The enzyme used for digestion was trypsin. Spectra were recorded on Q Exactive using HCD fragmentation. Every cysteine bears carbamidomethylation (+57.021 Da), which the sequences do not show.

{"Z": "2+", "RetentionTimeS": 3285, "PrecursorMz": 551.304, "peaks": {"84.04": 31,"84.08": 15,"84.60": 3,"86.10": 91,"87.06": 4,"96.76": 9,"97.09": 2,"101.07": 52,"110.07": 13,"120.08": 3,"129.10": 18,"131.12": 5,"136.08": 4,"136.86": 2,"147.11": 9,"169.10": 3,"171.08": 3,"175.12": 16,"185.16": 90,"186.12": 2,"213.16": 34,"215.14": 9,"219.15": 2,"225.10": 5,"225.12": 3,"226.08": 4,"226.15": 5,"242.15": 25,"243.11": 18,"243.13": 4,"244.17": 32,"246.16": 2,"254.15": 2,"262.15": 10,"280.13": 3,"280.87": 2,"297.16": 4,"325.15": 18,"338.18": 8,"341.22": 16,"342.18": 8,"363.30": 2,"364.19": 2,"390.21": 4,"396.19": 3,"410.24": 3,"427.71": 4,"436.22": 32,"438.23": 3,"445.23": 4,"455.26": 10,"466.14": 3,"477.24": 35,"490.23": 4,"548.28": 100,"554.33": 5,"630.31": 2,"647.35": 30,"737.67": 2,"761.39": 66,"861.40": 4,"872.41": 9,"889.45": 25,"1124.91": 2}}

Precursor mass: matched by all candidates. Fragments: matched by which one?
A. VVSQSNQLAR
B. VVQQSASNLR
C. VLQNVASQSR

VLQNVASQSR, option C. Matched b and y ion counts: 2 for A, 3 for B and 13 for C.

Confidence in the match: 0.99
Marked peaks:
ion	m/z
immonium Q-17	84.04
immonium L/I	86.10
immonium N	87.06
immonium Q	101.07
y1	175.12
a2	185.16
b2	213.16
int. LQ	242.15
int. QN	243.11
y2	262.15
b3	341.22
int. QNV	342.18
y3	390.21
y8-18^2	436.22
b4-17	438.23
y8^2	445.23
b4	455.26
y4	477.24
y5	548.28
b5	554.33
y6-17	630.31
y6	647.35
y7	761.39
y8-17	872.41
y8	889.45